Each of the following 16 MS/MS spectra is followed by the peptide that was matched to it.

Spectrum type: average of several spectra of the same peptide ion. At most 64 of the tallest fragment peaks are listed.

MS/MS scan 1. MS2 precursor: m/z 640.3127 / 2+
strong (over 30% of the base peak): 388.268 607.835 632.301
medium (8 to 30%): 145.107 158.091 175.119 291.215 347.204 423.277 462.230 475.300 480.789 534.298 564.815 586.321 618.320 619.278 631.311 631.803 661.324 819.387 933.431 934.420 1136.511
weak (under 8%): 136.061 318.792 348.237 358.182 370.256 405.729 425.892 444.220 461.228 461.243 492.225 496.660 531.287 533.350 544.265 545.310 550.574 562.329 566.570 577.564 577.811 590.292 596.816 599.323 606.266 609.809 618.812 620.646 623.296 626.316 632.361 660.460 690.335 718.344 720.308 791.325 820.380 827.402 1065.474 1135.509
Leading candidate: (itraq4)-AMNTQENATR
How sure: 0.99
Mods: an iTRAQ 4-plex tag on the N-terminus | Monoisotopic mass: 1278.6108 Da
Peaks accounted for: whole tag 145.107; y1-17 158.091; y1 175.119; y3 347.204; b3 461.228; y4 461.243; b4-18 544.265; y5 590.292; p-18(2+) 631.311; p-17(2+) 631.803; p-17(2+) 13C 632.301; b5 690.335; y6 718.344; b6 819.387; b6 13C 820.380; b7 933.431

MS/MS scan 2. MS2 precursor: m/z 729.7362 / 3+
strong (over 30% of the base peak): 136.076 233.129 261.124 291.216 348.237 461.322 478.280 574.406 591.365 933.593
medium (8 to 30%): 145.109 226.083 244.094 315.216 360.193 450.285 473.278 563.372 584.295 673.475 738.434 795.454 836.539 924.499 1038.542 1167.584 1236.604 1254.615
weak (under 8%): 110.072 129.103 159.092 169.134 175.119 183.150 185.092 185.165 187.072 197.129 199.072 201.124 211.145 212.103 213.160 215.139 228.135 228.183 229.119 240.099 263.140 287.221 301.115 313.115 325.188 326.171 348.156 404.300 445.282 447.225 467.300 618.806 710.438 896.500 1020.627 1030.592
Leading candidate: (itraq4)-GLYIFGENESPYVLLGK(itraq4)
How sure: 0.99
Mods: an iTRAQ 4-plex tag on the N-terminus and an iTRAQ 4-plex tag on K17 | Monoisotopic mass: 2186.1867 Da
Peaks accounted for: imm. Y 136.076; whole tag 145.109; int(SP) 185.092; int(VL-28) 185.165; int(GE) 187.072; int(VL) 213.160; int(EN-18) 226.083; int(PY-28) 233.129; int(EN) 244.094; int(PY) 261.124; int(YV) 263.140; a2 287.221; y1 291.216; int(GEN) 301.115; b2 315.216; int(SPY) 348.156; y2 348.237; int(PYV) 360.193; int(IFGE) 447.225; a3 450.285; y3 461.322; y7(2+) 467.300; int(PYVL) 473.278; b3 478.280; a4 563.372; y4 574.406; b4 591.365; y5 673.475; a5 710.438; b5 738.434; b6 795.454; y6 836.539; a7 896.500; b7 924.499; y7 933.593; y8 1020.627; b8 1038.542; b9 1167.584; b10-18 1236.604; b10 1254.615

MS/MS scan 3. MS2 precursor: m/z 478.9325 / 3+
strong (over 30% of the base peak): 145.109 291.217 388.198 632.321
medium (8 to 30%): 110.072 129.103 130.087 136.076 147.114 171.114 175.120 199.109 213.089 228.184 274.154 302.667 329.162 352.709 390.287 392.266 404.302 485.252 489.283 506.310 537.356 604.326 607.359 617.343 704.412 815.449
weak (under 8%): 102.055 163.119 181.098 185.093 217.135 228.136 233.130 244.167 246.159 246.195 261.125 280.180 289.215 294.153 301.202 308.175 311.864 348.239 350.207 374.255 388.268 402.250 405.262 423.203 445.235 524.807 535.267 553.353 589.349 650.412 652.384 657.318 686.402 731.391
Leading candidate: (itraq4)-ENPFVPTNTK(itraq4)
How sure: 0.99
Mods: an iTRAQ 4-plex tag on the N-terminus and an iTRAQ 4-plex tag on K10 | Monoisotopic mass: 1433.7758 Da
Peaks accounted for: imm. E 102.055; whole tag 145.109; int(PT-28) 171.114; int(PT-18) 181.098; int(PT) 199.109; a1 246.159; b1 274.154; y1 291.217; y5(2+) 352.709; y2-18 374.255; b2 388.198; y2 392.266; b3 485.252; y3-17 489.283; y3 506.310; y4-18 589.349; a4 604.326; y4 607.359; b4 632.321; y5-18 686.402; y5 704.412; b5 731.391

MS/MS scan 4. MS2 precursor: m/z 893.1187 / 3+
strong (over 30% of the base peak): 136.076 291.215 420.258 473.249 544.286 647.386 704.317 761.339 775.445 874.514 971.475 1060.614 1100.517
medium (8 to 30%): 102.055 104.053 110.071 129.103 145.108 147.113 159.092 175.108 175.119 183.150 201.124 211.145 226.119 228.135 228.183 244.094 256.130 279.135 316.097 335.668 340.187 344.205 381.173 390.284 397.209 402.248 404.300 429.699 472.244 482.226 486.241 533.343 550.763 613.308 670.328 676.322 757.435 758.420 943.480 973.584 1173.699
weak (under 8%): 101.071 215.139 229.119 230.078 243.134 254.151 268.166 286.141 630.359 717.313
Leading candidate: (itraq4)-AQEAC(cam)GPLEMDSALSVVQNLEK(itraq4)
How sure: 0.99
Mods: an iTRAQ 4-plex tag on the N-terminus, carbamidomethylation on C5 and an iTRAQ 4-plex tag on K22 | Monoisotopic mass: 2676.3342 Da
Peaks accounted for: imm. Q 101.071; imm. E 102.055; imm. M 104.053; whole tag 145.108; int(PL-28) 183.150; int(LS) 201.124; int(PL) 211.145; int(LE-28) 215.139; int(VQ) 228.135; int(LE) 243.134; int(GPL) 268.166; y1 291.215; int(PLE) 340.187; b2 344.205; int(GPLE) 397.209; y2-18 402.248; y2 420.258; b3 473.249; y3 533.343; b4 544.286; y4-17 630.359; y4 647.386; a5 676.322; b5 704.317; y5-18 757.435; y5-17 758.420; b6 761.339; y5 775.445; y6 874.514; a8 943.480; b8 971.475; y7 973.584; y8 1060.614; b9 1100.517; y9 1173.699

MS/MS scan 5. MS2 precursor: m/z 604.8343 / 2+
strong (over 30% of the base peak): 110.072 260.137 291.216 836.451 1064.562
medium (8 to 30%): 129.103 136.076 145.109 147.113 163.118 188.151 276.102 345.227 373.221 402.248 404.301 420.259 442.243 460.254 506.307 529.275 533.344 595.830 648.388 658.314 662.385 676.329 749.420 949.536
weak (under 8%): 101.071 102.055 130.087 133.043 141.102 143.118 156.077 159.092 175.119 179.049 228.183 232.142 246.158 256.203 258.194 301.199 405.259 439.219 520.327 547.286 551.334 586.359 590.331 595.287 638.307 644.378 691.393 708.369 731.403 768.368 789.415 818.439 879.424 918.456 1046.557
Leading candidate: (itraq4)-DISSELEK(itraq4)
How sure: 0.99
Mods: an iTRAQ 4-plex tag on the N-terminus and an iTRAQ 4-plex tag on K8 | Monoisotopic mass: 1207.6540 Da
Peaks accounted for: imm. E 102.055; whole tag 145.109; a1 232.142; b1 260.137; y1 291.216; a2 345.227; b2 373.221; y2-18 402.248; y2 420.259; b3-18 442.243; b3 460.254; b4-18 529.275; y3 533.344; b4 547.286; p-18(2+) 595.830; y4-18 644.378; b5-18 658.314; y4 662.385; b5 676.329; y5-18 731.403; y5 749.420; b6 789.415; y6-18 818.439; y6 836.451; b7 918.456; y7 949.536

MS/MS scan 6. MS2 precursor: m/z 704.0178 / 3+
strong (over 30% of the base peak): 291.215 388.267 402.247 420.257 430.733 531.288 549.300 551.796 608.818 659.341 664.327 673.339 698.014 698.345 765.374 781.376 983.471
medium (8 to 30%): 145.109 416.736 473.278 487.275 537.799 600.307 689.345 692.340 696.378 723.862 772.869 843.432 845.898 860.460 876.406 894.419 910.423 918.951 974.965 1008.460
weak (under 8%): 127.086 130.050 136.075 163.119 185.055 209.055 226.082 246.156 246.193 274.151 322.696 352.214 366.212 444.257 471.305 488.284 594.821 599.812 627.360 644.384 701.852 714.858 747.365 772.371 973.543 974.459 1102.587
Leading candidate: (itraq4)-ETLRSELENETDEEK(itraq4)
How sure: 0.99
Mods: an iTRAQ 4-plex tag on the N-terminus and an iTRAQ 4-plex tag on K15 | Monoisotopic mass: 2109.0317 Da
Peaks accounted for: whole tag 145.109; a1 246.156; b1 274.151; y1 291.215; b4(2+) 322.696; b5(2+) 366.212; y2-18 402.247; y2 420.257; b6(2+) 430.733; b7(2+) 487.275; b3 488.284; y3-18 531.288; y3 549.300; b8(2+) 551.796; b9-18(2+) 599.812; b9-17(2+) 600.307; b9(2+) 608.818; b4-17 627.360; b4 644.384; y4 664.327; b10(2+) 673.339; p-18(3+) 698.014; p-17(3+) 698.345; b11-18(2+) 714.858; b11(2+) 723.862; y5-18 747.365; y5 765.374; b12-18(2+) 772.371; b12-17(2+) 772.869; b12(2+) 781.376; b6-17 843.432; b13(2+) 845.898; b6 860.460; y6-18 876.406; y6 894.419; b14(2+) 910.423; y14(2+) 918.951; b7 973.543; y7 1008.460; b8 1102.587

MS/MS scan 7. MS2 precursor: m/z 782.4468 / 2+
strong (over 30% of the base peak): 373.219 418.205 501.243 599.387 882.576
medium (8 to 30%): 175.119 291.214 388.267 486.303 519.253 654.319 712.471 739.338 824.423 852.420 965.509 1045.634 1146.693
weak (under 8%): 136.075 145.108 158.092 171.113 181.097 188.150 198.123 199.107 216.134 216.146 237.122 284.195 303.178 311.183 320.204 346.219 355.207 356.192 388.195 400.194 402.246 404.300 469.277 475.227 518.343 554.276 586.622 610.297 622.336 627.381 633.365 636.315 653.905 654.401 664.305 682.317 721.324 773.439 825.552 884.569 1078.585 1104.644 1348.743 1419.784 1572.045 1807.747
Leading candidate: (itraq4)-ASDTYGLILLPTR
How sure: 0.99
Mods: an iTRAQ 4-plex tag on the N-terminus | Monoisotopic mass: 1562.8790 Da
Peaks accounted for: imm. Y 136.075; whole tag 145.108; y1-17 158.092; int(GL) 171.113; y1 175.119; int(PT-18) 181.097; a1 188.150; int(PT) 199.107; b1 216.146; int(GLI) 284.195; b2 303.178; y3-18 355.207; y3-17 356.192; y3 373.219; b3-18 400.194; b3 418.205; y4-17 469.277; y4 486.303; b4-18 501.243; b4 519.253; y5 599.387; a5 654.319; b5-18 664.305; b5 682.317; y6 712.471; b6-18 721.324; b6 739.338; p-18(2+) 773.439; a7 824.423; y7 825.552; b7 852.420; y8 882.576; b8 965.509; y9 1045.634; b9 1078.585; y10 1146.693; y12 1348.743

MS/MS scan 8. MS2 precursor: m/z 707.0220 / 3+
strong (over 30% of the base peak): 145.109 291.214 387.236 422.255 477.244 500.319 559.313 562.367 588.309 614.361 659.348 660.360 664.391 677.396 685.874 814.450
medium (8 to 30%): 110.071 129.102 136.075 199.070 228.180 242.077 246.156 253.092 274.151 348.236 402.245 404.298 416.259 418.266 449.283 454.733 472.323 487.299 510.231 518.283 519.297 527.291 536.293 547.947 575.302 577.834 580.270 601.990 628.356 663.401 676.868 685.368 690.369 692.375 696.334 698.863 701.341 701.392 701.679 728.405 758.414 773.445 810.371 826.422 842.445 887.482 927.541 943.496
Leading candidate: (itraq4)-EIINNNTC(cam)ENITHMK(itraq4)
How sure: 0.99
Mods: an iTRAQ 4-plex tag on the N-terminus, carbamidomethylation on C8 and an iTRAQ 4-plex tag on K15 | Monoisotopic mass: 2118.0441 Da
Peaks accounted for: imm. H 110.071; whole tag 145.109; a1 246.156; b1 274.151; y1 291.214; b2 387.236; y2 422.255; a3 472.323; b3 500.319; y3 559.313; y8-17(2+) 580.270; b4 614.361; y4 660.360; y10(2+) 696.334; p-17(3+) 701.341; p-17(3+) 13C 701.679; b5 728.405; y5 773.445; y12(2+) 810.371; a6 814.450; b6 842.445; y6 887.482; b7 943.496

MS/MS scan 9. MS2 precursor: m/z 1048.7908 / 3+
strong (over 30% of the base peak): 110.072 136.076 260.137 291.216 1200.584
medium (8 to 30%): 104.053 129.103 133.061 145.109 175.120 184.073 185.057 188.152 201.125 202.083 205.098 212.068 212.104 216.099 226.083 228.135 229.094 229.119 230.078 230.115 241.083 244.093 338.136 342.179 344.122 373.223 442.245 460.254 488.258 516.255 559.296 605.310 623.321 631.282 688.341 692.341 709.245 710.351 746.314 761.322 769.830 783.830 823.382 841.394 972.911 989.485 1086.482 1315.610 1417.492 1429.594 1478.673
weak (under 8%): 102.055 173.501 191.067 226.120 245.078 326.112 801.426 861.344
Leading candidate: (itraq4)-DLSYSMMNNNDHVYDPNGMIEAADQR
How sure: 0.90
Mods: an iTRAQ 4-plex tag on the N-terminus | Monoisotopic mass: 3143.3505 Da
Peaks accounted for: imm. E 102.055; imm. M 104.053; imm. H 110.072; imm. Y 136.076; whole tag 145.109; y1 175.120; b1 260.137; int(SYS) 338.136; int(NND) 344.122; b2 373.223; b3-18 442.245; b3 460.254; b4-18 605.310; b4 623.321; b5-18 692.341; b5 710.351; b12(2+) 783.830; b6-18 823.382; b6 841.394; b8 1086.482; b11 1429.594

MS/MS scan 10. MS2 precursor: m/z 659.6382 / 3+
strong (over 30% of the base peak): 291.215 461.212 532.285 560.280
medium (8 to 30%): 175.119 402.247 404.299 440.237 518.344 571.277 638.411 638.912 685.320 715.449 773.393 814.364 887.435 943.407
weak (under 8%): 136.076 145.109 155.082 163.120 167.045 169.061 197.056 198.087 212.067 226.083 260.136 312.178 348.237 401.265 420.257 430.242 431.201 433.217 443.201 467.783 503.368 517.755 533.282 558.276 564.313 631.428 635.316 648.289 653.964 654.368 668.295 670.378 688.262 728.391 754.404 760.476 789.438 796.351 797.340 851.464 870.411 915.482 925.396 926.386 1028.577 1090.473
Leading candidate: (itraq4)-DSNVVNNFEENMQHR
How sure: 0.99
Mods: an iTRAQ 4-plex tag on the N-terminus | Monoisotopic mass: 1975.8928 Da
Peaks accounted for: whole tag 145.109; y1 175.119; b1 260.136; y2 312.178; a3 433.217; y3 440.237; b3-18 443.201; b3 461.212; a4 532.285; a4 13C 533.282; b4 560.280; y4 571.277; p-17(3+) 653.964; y5-17 668.295; y5 685.320; b6 773.393; y6-18 796.351; y6-17 797.340; y6 814.364; b7-17 870.411; b7 887.435; y7-18 925.396; y7-17 926.386; y7 943.407; y8 1090.473

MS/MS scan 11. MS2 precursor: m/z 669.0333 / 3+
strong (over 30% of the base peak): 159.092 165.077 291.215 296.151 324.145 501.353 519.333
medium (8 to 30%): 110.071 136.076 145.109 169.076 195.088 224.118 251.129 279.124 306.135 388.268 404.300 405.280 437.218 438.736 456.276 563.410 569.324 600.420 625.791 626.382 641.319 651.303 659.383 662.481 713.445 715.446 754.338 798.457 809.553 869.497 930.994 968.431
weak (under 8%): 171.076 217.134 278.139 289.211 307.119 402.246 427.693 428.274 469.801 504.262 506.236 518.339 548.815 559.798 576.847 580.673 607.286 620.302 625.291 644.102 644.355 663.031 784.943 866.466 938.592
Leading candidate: (itraq4)-EYSTEVDVEFVK(itraq4)K(itraq4)
How sure: 0.99
Mods: an iTRAQ 4-plex tag on the N-terminus, an iTRAQ 4-plex tag on K12 and an iTRAQ 4-plex tag on K13 | Monoisotopic mass: 2004.0781 Da
Peaks accounted for: imm. Y 136.076; whole tag 145.109; y1 291.215; y4(2+) 405.280; b2 437.218; y5(2+) 469.801; b3-18 506.236; y6(2+) 519.333; y2 563.410; y7(2+) 576.847; b4-18 607.286; b4 625.291; y8(2+) 626.382; y3 662.481; p-18(3+) 663.031; b5 754.338; y11(2+) 784.943; y4 809.553; y12(2+) 866.466; y5 938.592; b7 968.431

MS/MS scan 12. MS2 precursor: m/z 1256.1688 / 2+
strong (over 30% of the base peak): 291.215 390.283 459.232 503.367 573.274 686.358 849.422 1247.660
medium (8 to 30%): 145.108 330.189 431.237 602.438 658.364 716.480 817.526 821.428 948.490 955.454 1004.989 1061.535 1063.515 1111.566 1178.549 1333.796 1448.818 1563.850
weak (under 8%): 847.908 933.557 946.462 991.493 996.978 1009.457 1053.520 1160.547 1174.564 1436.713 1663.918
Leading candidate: (itraq4)-ANENLYVDDEK(itraq4)DTNVLVK(itraq4)
How sure: 0.99
Mods: an iTRAQ 4-plex tag on the N-terminus, an iTRAQ 4-plex tag on K11 and an iTRAQ 4-plex tag on K18 | Monoisotopic mass: 2510.3230 Da
Peaks accounted for: whole tag 145.108; y1 291.215; b2 330.189; y2 390.283; a3 431.237; b3 459.232; y3 503.367; b4 573.274; y4 602.438; a5 658.364; b5 686.358; y5 716.480; y6 817.526; a6 821.428; b12(2+) 847.908; b6 849.422; b7 948.490; b14(2+) 955.454; b15(2+) 1004.989; b16(2+) 1061.535; b8 1063.515; b9 1178.549; p-17(2+) 1247.660; y9 1333.796; y10 1448.818; y11 1563.850

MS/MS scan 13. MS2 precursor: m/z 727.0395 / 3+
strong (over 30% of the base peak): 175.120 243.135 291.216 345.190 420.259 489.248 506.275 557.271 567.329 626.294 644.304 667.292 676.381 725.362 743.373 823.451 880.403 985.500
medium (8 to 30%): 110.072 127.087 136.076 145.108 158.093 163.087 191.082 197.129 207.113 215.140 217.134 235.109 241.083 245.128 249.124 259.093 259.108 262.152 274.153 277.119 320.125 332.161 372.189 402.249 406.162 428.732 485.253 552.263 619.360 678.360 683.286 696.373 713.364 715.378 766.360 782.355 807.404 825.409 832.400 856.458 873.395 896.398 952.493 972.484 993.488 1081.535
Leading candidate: (itraq4)-EAPDSVLELEEFGLPFSR
How sure: 0.99
Mods: an iTRAQ 4-plex tag on the N-terminus | Monoisotopic mass: 2178.0966 Da
Peaks accounted for: whole tag 145.108; y1-17 158.093; y1 175.120; int(FS-28) 207.113; int(LE-28) 215.140; int(FS) 235.109; int(EE-18) 241.083; int(LE) 243.135; y2-17 245.128; int(EF-28) 249.124; int(EE) 259.093; int(EF-18) 259.108; y2 262.152; b1 274.153; int(EF) 277.119; int(PFS) 332.161; b2 345.190; int(EEF) 406.162; y4-17 489.248; y4 506.275; b4 557.271; y5 619.360; b5-18 626.294; b5 644.304; y6 676.381; a6 715.378; b6-18 725.362; b6 743.373; y7 823.451; b7 856.458; y8 952.493; b8 985.500; y9 1081.535

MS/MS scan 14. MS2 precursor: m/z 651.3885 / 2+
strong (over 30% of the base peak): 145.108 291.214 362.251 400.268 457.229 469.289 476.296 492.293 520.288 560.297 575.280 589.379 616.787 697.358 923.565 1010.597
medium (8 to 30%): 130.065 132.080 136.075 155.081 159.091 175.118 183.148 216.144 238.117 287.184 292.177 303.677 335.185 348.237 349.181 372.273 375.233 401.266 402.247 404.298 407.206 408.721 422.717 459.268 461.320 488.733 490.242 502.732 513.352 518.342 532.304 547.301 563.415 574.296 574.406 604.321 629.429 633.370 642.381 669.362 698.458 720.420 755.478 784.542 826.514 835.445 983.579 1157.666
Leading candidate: (itraq4)-FSPAGPILSIR
How sure: 0.99
Mods: an iTRAQ 4-plex tag on the N-terminus | Monoisotopic mass: 1300.7625 Da
Peaks accounted for: whole tag 145.108; y1 175.118; b1 292.177; y3 375.233; b4 547.301; b5 604.321; p-18(2+) 642.381; y6 698.458; y7 755.478; y8 826.514; y9 923.565; y10 1010.597

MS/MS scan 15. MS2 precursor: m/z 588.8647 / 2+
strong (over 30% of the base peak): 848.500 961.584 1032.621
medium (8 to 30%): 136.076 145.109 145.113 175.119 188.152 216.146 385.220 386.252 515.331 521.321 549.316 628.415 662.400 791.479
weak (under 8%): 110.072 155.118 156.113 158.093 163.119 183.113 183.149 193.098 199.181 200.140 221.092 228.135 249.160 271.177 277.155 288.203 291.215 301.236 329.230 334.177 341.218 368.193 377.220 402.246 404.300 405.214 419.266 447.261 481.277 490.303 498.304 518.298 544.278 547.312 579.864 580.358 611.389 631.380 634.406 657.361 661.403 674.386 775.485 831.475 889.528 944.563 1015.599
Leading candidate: (itraq4)-ALGYLINIR
How sure: 0.99
Mods: an iTRAQ 4-plex tag on the N-terminus | Monoisotopic mass: 1175.7148 Da
Peaks accounted for: imm. Y 136.076; whole tag 145.109; y1-17 158.093; y1 175.119; a1 188.152; int(GY-28) 193.098; int(IN-28) 200.140; b1 216.146; int(GY) 221.092; int(IN) 228.135; int(YL-28) 249.160; y2-17 271.177; int(YL) 277.155; y2 288.203; a2 301.236; b2 329.230; int(LGY) 334.177; int(LIN) 341.218; y3-17 385.220; b3 386.252; y3 402.246; int(LGYL) 447.261; y4-17 498.304; y4 515.331; a4 521.321; b4 549.316; p-18(2+) 579.864; p-18(2+) 13C 580.358; y5-17 611.389; y5 628.415; a5 634.406; b5 662.400; b6 775.485; y6 791.479; y7-17 831.475; y7 848.500; b7 889.528; y8-17 944.563; y8 961.584

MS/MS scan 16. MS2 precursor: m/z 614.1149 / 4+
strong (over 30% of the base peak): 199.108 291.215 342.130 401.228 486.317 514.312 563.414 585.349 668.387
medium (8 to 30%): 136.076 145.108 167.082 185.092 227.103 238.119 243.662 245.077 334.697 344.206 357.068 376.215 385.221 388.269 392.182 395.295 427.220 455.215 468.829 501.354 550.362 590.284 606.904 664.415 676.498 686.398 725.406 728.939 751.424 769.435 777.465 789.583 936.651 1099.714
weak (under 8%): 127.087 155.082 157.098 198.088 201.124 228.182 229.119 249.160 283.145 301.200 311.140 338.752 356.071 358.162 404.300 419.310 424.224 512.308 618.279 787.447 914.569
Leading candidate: (itraq4)-AQGIATTIPEDLYFLIK(itraq4)K(itraq4)
How sure: 0.99
Mods: an iTRAQ 4-plex tag on the N-terminus, an iTRAQ 4-plex tag on K17 and an iTRAQ 4-plex tag on K18 | Monoisotopic mass: 2452.4307 Da
Peaks accounted for: imm. Y 136.076; whole tag 145.108; int(PE-28) 199.108; int(DL-28) 201.124; int(PE) 227.103; int(DL) 229.119; int(ED) 245.077; int(YF-28) 283.145; y1 291.215; int(YF) 311.140; y3(2+) 338.752; int(PED) 342.130; b2 344.206; int(EDL) 358.162; int(DLY) 392.182; y4(2+) 395.295; b3 401.228; int(LYF) 424.224; int(IPED) 455.215; y5(2+) 468.829; a4 486.317; b4 514.312; y6(2+) 550.362; y2 563.414; b5 585.349; y7(2+) 606.904; int(PEDLY) 618.279; y8(2+) 664.415; b6-18 668.387; y3 676.498; b6 686.398; y9(2+) 728.939; b7-18 769.435; y10(2+) 777.465; b7 787.447; y4 789.583; y5 936.651; y6 1099.714

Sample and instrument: Species sampled: Plasmodium falciparum. Fragmentation used: HCD.